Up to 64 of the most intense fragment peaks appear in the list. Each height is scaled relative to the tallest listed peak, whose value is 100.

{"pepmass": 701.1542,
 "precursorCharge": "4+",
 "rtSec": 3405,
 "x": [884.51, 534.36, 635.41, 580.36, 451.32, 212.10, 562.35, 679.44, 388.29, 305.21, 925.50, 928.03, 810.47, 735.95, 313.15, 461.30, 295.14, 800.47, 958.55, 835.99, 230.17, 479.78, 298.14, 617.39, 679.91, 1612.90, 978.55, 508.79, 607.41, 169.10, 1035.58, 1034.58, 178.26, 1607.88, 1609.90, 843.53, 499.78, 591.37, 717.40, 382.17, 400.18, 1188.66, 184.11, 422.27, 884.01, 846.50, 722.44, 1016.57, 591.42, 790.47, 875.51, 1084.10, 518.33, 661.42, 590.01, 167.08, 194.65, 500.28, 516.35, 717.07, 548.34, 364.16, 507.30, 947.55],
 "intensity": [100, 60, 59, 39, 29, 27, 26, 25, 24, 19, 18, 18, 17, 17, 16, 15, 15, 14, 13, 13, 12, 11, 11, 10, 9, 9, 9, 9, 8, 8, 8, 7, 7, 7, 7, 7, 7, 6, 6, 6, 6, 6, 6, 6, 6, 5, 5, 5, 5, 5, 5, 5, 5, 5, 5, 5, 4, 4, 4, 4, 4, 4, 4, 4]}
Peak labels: y_1 451.32, y_2 580.36, y_3 679.44, y_4 810.47, y_5 925.50, y_7^2 735.95, y_8^2 800.47, y_9^2 835.99, y_10^2 884.51, y_10^3 590.01, y_11^2 928.03, y_12^2 978.55, y_13^2 1035.58, y_14^2 1084.10, b_2 534.36, b_3 635.41, b_5 846.50, b_6 947.55, b_7 1034.58, y_2-H2O 562.35, y_3-H2O 661.42, y_10-H2O^2 875.51, b_2-H2O 516.35, b_3-H2O 617.39, b_7-H2O 1016.57, b_7-H2O^2 508.79, a_3 607.41, PA internal 169.10, PN-CO internal 184.11, PN internal 212.10, TPN-H2O internal 295.14, PAE internal 298.14, TPN internal 313.15, PNTS internal 400.18, K(tmtpro)D internal 548.34, ELK(tmtpro)D internal 790.47, PAELK(tmtpro) internal 843.53, PAELK(tmtpro)D internal 958.55, tag ion 305.21
First choice: TK(tmtpro)TPNTSPAELK(tmtpro)DMVEK(tmtpro)
Confidence in the match: 99%
Could also be: none found
Molecular formula: C104[13C]21H212N24[15N]6O38S | Intensity explained: 78% | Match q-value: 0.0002 | Protein: Vitamin D-binding protein (Gc, P21614) | Residues: 428-444 | Taxon: Mus musculus | Measured neutral mass: 2800.588 Da | Residues whose order the peaks leave open: T1-K2, L11-K12

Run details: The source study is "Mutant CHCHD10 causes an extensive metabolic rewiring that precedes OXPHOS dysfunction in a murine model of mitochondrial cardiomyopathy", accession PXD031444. Organism(s): Mus musculus. Experimental condition: material: heart. The digesting enzyme was trypsin. Spectra were recorded on Orbitrap Fusion Lumos using HCD fragmentation.